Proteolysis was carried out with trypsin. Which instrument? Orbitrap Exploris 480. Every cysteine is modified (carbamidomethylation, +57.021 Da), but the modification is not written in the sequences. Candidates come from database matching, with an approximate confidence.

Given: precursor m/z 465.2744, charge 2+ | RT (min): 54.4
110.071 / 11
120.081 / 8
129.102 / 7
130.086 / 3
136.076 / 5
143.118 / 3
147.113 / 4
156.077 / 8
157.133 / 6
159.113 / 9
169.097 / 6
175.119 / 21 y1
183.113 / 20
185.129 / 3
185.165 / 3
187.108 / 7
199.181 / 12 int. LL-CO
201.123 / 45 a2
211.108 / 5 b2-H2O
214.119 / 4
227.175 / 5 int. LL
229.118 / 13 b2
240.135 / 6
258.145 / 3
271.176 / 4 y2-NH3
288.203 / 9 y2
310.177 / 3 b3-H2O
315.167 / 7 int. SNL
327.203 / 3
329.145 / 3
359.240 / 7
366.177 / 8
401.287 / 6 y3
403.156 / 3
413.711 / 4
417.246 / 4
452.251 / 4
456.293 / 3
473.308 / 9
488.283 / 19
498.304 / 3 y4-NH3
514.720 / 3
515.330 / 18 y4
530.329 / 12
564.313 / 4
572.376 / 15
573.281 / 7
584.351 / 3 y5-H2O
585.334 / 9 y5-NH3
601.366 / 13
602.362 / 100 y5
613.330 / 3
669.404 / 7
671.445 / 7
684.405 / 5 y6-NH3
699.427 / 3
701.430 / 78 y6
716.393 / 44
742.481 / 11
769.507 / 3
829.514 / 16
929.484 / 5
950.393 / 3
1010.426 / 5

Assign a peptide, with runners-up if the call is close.
EVVSNLLR
Estimated confidence: 99%
Probable second peptide in the scan: VSAVVGGLVK, charge 2, m/z 464.79; its peaks: 147.113 is y1, 187.108 is b2, 258.145 is b3, 473.308 is y5, 572.376 is y6, 671.445 is y7, 742.481 is y8, 829.514 is y9